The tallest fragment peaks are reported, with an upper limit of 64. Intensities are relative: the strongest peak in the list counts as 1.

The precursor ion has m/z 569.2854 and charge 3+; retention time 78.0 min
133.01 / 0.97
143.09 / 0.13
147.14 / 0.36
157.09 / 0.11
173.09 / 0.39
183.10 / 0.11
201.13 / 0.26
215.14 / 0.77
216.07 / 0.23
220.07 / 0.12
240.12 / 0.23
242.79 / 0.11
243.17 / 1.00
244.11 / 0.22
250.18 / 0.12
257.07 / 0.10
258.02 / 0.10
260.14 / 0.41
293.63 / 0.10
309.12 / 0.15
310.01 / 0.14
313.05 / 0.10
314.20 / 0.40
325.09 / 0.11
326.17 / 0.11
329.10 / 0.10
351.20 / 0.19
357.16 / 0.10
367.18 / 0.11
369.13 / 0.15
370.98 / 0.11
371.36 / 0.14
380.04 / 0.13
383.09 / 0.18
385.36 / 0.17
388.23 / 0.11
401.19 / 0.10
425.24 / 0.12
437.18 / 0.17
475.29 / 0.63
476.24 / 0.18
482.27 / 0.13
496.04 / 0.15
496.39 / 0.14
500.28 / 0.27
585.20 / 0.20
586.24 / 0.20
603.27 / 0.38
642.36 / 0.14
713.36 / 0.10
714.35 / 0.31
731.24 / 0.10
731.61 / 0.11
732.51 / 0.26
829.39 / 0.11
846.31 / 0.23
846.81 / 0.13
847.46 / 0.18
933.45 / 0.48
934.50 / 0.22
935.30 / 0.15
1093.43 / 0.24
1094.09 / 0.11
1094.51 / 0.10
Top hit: LEAVSLC[Carbamidomethyl]SDQQSQLK
Confidence: very strong, 98%
Could also be: none found
Modified residues: carbamidomethylation on C7 | Explained intensity: 45% | Protein's organism: Mus musculus | Observed mass: 1704.834 Da | Order taken from the database: L1-E2, V4-S5, S8-Q10
Fragment assignments: 147.14 -> y1; 215.14 -> a2; 243.17 -> b2; 260.14 -> y2; 314.20 -> b3; 388.23 -> y3; 475.29 -> y4; 476.24 -> y4 13C; 482.27 -> b5-H2O; 500.28 -> b5; 603.27 -> y5; 713.36 -> y6-H2O; 714.35 -> y6-NH3; 732.51 -> y13++; 829.39 -> y7-NH3; 933.45 -> y8; 934.50 -> y8 13C; 1093.43 -> y9

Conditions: The sample derives from Mus musculus. The digestion used trypsin. Fragment tolerance: 0.5 m/z.